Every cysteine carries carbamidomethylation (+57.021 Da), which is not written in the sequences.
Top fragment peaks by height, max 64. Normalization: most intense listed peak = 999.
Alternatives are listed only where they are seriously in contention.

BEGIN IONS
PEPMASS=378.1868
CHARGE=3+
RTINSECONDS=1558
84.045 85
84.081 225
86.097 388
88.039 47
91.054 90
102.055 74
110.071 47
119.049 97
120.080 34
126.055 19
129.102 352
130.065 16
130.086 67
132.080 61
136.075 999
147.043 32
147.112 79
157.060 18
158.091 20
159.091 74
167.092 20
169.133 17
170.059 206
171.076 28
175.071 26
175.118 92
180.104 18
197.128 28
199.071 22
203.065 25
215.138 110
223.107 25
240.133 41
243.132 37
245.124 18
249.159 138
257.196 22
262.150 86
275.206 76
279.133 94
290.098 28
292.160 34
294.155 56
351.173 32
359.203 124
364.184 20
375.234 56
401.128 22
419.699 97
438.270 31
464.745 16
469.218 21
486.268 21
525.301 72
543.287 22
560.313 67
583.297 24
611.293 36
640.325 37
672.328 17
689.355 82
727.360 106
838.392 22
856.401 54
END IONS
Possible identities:
#1 YLESDSYKK, probability 0.99
Formula: C51H77N11O18
Theoretical neutral mass: 1131.5448 Da
Mass error: -5.5 ppm
Explained intensity: 64%
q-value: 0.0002
Protein's organism: Mytilus edulis
Precursor neutral mass: 1131.539 Da
Order taken from the database: Y1-L2
Fragment ions:
- 136.075: immonium Y
- 86.097: immonium L/I
- 129.102: y1-H2O
- 84.081: immonium K-NH3
- 249.159: a2
- 215.138: internal-LE-CO
- 727.360: y6
- 419.699: y7-H2O²⁺
- 84.045: immonium E-H2O
- 147.112: y1
- 275.206: y2
- 102.055: immonium E
- 525.301: y4
- 130.086: y1-NH3
- 856.401: y7
- 88.039: immonium D
- 640.325: y5
- 243.132: internal-LE
- 438.270: y3
- 290.098: internal-SDS
- 175.071: internal-SD-CO
- 203.065: internal-SD
- 257.196: y2-H2O
- 838.392: y7-H2O
- 364.184: y6²⁺

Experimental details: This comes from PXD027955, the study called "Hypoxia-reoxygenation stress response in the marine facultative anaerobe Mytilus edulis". Biological source: Mytilus edulis. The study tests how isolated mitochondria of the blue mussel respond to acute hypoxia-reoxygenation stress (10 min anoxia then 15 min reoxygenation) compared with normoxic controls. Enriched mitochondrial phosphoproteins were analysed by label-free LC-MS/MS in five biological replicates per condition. The sample: material: digestive gland mitochondria; extract: phosphoprotein enrichment; treatment: hypoxia-reoxygenation (10 min anoxia, 15 min reoxygenation). Protease: trypsin. The instrument in this experiment was Q Exactive.